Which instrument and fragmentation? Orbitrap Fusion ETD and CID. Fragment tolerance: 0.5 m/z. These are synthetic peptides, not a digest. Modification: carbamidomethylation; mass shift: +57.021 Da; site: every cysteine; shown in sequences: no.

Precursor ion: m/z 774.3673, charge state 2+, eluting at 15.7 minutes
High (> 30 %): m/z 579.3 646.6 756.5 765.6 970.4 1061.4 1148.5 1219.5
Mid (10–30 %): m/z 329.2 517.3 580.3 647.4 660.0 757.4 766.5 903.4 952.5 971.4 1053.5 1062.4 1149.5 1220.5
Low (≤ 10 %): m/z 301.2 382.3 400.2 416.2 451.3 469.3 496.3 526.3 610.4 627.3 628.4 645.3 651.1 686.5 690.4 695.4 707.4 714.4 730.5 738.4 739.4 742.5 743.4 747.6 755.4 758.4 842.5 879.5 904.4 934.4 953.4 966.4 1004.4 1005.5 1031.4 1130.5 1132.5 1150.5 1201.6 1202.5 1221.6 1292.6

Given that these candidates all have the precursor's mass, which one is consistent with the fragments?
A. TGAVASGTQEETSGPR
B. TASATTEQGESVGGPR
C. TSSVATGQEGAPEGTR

A (TGAVASGTQEETSGPR). Compare the matched b and y ions: 16 for A, 3 for B and 0 for C.

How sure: 0.99
Marked peaks: y_4 416.2, y_5 517.3, y_8 903.4, y_9 1004.4, y_10 1061.4, y_11 1148.5, y_12 1219.5, y_13++ 660.0, y_14++ 695.4, b_5 400.2, b_8 645.3, b_11 1031.4, b_12 1132.5, y_11-H2O 1130.5, b_5-H2O 382.3, b_6-H2O 469.3, b_7-H2O 526.3, b_8-H2O 627.3, b_9-H2O 755.4, a_4 301.2, b_4 or y_3 329.2, p-H2O++ 765.6, y_8 isotope 904.4, y_9 isotope 1005.5, y_10 isotope 1062.4, y_11 isotope 1149.5, y_12 isotope 1220.5